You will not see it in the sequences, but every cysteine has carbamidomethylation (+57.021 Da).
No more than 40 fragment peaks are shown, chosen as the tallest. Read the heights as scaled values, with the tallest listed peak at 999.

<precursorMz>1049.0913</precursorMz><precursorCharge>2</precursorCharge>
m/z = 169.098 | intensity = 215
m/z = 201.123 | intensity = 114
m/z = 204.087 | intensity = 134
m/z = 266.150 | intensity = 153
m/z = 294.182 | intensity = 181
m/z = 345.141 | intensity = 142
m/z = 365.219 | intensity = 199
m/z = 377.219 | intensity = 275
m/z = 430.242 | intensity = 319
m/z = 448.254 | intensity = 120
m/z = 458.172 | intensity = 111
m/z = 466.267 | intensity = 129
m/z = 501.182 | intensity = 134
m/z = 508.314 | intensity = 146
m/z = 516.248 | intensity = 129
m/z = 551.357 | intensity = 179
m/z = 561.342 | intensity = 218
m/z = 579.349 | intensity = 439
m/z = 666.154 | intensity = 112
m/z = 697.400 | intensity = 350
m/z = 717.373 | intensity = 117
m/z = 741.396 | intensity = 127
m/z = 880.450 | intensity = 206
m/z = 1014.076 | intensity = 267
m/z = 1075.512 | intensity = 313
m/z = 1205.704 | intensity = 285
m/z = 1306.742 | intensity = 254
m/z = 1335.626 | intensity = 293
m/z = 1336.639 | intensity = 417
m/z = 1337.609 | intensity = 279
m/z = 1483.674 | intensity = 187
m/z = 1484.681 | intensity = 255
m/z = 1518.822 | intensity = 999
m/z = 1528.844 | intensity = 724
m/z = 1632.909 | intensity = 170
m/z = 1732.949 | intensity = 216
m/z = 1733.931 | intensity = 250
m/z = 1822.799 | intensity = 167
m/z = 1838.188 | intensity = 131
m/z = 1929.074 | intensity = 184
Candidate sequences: {"APPVTLPDTPNIALPAVPASR": "very likely"}
Mods: none
Molecular formula: C95H157N25O28
Precursor error: +2.4 ppm
Matched intensity: 49%
Bonds covered: 9 of 20
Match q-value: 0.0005
Observed mass: 2096.168 Da
Marked peaks:
m/z 1518.822: y15
m/z 579.349: b6
m/z 697.400: y7
m/z 430.242: y4
m/z 1205.704: y12
m/z 1306.742: y13
m/z 561.342: b6-H2O
m/z 1732.949: y17
m/z 169.098: b2
m/z 365.219: b4
m/z 1929.074: y19
m/z 294.182: int(PPV)
m/z 551.357: a6
m/z 266.150: b3
m/z 508.314: int(PPVTL)
m/z 466.267: b5
m/z 448.254: b5-H2O
m/z 201.123: int(VT)

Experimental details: Proteins were proteolysed with trypsin. Fragmentation | HCD.